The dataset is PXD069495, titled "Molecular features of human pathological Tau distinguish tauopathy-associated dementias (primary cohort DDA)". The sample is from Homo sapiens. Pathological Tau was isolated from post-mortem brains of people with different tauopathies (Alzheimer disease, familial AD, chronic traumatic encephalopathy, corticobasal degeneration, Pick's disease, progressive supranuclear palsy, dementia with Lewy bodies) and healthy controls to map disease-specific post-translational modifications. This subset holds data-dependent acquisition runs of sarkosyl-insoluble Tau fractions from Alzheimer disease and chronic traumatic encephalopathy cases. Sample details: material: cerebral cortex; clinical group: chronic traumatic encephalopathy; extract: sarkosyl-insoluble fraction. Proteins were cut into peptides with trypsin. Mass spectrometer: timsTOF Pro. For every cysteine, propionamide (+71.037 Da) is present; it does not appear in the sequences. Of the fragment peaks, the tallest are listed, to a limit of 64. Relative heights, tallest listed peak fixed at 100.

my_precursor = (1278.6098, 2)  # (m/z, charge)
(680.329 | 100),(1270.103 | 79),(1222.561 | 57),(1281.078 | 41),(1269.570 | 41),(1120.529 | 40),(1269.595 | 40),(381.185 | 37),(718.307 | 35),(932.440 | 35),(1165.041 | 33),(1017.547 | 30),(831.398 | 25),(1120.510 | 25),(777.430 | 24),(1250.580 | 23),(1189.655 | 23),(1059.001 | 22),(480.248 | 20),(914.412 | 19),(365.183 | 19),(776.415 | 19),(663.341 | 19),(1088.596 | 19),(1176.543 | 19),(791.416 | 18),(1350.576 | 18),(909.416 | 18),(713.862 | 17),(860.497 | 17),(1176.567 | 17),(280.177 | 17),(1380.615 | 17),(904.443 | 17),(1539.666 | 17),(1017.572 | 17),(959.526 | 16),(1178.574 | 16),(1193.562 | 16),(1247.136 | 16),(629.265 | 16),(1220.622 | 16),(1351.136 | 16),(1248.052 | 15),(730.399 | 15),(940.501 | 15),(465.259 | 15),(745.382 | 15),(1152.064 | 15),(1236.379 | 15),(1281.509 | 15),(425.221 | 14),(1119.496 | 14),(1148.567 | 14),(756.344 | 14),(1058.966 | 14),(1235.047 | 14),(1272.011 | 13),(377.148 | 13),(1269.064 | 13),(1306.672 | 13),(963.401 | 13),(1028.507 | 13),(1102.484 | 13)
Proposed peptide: TIDCDVITLMGTPSGTAEPYDGTK [probable]
PTMs: only the fixed ones
Calculated monoisotopic mass: 2555.1771 Da
Mass error: +10.9 ppm
Cleavages seen: 7 of 23
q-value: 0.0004
From protein: BSD domain-containing protein 1 (BSDC1, Q9NW68)
Protein positions: 96-119
Organism: Homo sapiens
Neutral mass: 2555.205 Da
What each peak is: 680.33: y6, 1270.10: p-NH3++, 1222.56: y12, 1269.60: p-H2O++, 718.31: b6, 932.44: b8, 831.40: b7, 914.41: b8-H2O, 1176.57: b10, 1380.62: y14, 904.44: a8, 1148.57: a10, 756.34: y15++